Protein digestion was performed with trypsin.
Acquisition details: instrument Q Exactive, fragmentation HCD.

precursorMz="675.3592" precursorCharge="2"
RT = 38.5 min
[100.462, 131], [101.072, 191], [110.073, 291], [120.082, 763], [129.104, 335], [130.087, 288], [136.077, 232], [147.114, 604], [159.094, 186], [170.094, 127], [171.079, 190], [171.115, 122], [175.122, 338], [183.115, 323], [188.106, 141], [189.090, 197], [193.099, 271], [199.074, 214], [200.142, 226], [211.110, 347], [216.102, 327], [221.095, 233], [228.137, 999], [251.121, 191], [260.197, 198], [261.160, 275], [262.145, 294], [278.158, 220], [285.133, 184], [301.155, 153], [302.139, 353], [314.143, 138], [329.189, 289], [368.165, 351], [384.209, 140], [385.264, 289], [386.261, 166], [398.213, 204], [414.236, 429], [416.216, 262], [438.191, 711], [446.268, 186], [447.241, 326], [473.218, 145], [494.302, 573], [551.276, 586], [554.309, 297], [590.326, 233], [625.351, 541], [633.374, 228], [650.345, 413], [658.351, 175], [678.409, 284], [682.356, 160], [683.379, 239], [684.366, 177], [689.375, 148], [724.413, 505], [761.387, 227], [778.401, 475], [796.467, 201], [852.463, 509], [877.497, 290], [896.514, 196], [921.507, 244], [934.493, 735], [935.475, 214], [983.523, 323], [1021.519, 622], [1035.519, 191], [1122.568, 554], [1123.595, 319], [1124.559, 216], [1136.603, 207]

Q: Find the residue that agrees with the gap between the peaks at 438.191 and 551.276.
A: The distance between the peaks is 113.085, which fits the residue mass of leucine or isoleucine (L/I), 113.084.

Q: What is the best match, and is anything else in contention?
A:
  LNTSGVQVIC[Carbamidomethyl]MK (prob. 99%)

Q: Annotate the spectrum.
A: 101.072 Imm-Q | 129.104 y1-H2O | 130.087 y1-NH3 | 147.114 y1 | 200.142 a2 | 211.110 b2-NH3 | 228.137 b2 | 278.158 y2 | 329.189 b3 | 398.213 b4-H2O | 416.216 b4 | 438.191 y3 | 551.276 y4 | 554.309 b6-H2O | 650.345 y5 | 682.356 b7-H2O | 761.387 y6-NH3 | 778.401 y6 | 934.493 y8 | 1021.519 y9 | 1122.568 y10

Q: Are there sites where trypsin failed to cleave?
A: None were missed.